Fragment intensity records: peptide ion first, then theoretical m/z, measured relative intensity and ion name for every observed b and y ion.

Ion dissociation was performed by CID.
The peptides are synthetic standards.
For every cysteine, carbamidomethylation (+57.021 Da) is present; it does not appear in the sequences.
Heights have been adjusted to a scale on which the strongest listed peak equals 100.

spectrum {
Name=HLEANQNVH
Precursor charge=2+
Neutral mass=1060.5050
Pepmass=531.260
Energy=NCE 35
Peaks
156.08/12.68 <y1>
226.12/0.77 <b4²⁺>
249.13/0.08 <y4²⁺>
251.15/51.81 <b2>
255.15/4.34 <y2>
283.14/0.19 <b5²⁺>
306.15/0.07 <y5²⁺>
347.17/1.84 <b6²⁺>
369.19/3.68 <y3>
380.19/7.12 <b3>
404.19/6.85 <b7²⁺>
451.23/5.74 <b4>
453.73/7.24 <b8²⁺>
462.73/4.13 <y8²⁺>
497.25/2.61 <y4>
565.27/5.35 <b5>
611.29/8.23 <y5>
682.33/26.59 <y6>
693.33/6.16 <b6>
807.37/16.24 <b7>
811.37/100.00 <y7>
906.44/90.43 <b8>
924.45/26.61 <y8>
}

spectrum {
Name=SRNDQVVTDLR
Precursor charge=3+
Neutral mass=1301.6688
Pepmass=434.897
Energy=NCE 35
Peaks
175.12/0.86 <y1>
202.12/0.34 <y3²⁺>
237.11/0.38 <b4²⁺>
244.14/1.07 <b2>
252.64/6.41 <y4²⁺>
288.20/13.10 <y2>
301.14/11.38 <b5²⁺>
302.18/49.12 <y5²⁺>
350.67/71.44 <b6²⁺>
351.71/11.51 <y6²⁺>
358.18/0.99 <b3>
400.21/100.00 <b7²⁺>
403.23/15.45 <y3>
415.74/1.45 <y7²⁺>
450.73/9.16 <b8²⁺>
473.21/2.42 <b4>
473.25/2.42 <y8²⁺>
504.28/90.92 <y4>
508.24/5.56 <b9²⁺>
564.79/0.73 <b10²⁺>
601.27/17.47 <b5>
603.35/71.09 <y5>
608.33/3.08 <y10²⁺>
700.34/35.79 <b6>
702.41/8.44 <y6>
799.41/2.87 <b7>
830.47/0.02 <y7>
900.45/0.05 <b8>
}

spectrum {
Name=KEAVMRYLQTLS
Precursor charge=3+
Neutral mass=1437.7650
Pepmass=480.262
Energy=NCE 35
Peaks
165.09/0.02 <b3²⁺>
219.13/0.88 <y2>
258.14/0.19 <b2>
280.15/0.03 <b5²⁺>
320.18/0.79 <y3>
329.18/0.18 <b3>
358.20/0.58 <b6²⁺>
428.25/2.81 <b4>
439.73/27.25 <b7²⁺>
440.75/0.51 <y7²⁺>
448.24/1.27 <y4>
496.27/2.80 <b8²⁺>
506.27/0.27 <y8²⁺>
555.80/0.40 <y9²⁺>
559.29/0.32 <b5>
560.30/9.04 <b9²⁺>
591.32/0.72 <y10²⁺>
610.83/30.44 <b10²⁺>
655.84/1.43 <y11²⁺>
667.37/100.00 <b11²⁺>
715.39/0.12 <b6>
724.39/0.26 <y6>
878.46/0.02 <b7>
880.49/0.02 <y7>
991.54/0.11 <b8>
1011.53/0.01 <y8>
1220.65/0.01 <b10>
}

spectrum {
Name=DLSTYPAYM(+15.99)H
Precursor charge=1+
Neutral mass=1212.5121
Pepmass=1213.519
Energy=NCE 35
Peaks
417.20/0.13 <b4>
466.18/7.11 <y3>
537.21/2.99 <y4>
580.26/1.66 <b5>
634.27/100.00 <y5>
677.31/0.53 <b6>
748.35/2.53 <b7>
797.33/15.97 <y6>
898.38/11.83 <y7>
911.41/10.07 <b8>
985.41/17.27 <y8>
1058.45/8.47 <b9>
1098.49/23.95 <y9>
}

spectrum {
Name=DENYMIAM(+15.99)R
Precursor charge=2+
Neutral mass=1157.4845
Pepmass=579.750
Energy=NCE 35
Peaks
175.12/4.54 <y1>
245.08/16.24 <b2>
319.16/0.16 <y5²⁺>
322.15/15.89 <y2>
359.12/18.07 <b3>
393.19/87.16 <y3>
400.69/0.52 <y6²⁺>
457.71/26.25 <y7²⁺>
506.28/63.87 <y4>
522.18/56.79 <b4>
522.24/56.79 <y8²⁺>
637.32/100.00 <y5>
653.22/31.93 <b5>
766.31/46.07 <b6>
800.38/32.67 <y6>
837.34/10.17 <b7>
914.42/33.28 <y7>
984.38/9.42 <b8>
}

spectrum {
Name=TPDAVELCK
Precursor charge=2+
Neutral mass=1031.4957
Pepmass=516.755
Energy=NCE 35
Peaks
147.11/0.61 <y1>
199.11/11.80 <b2>
275.14/0.06 <y4²⁺>
307.14/7.59 <y2>
314.13/10.71 <b3>
324.67/1.23 <y5²⁺>
360.19/0.04 <y6²⁺>
385.17/12.68 <b4>
417.70/1.43 <y7²⁺>
420.23/14.39 <y3>
466.23/100.00 <y8²⁺>
484.24/10.87 <b5>
549.27/30.32 <y4>
613.28/5.90 <b6>
648.34/33.67 <y5>
719.38/20.52 <y6>
726.37/2.89 <b7>
834.40/47.95 <y7>
886.40/3.16 <b8>
931.46/5.09 <y8>
}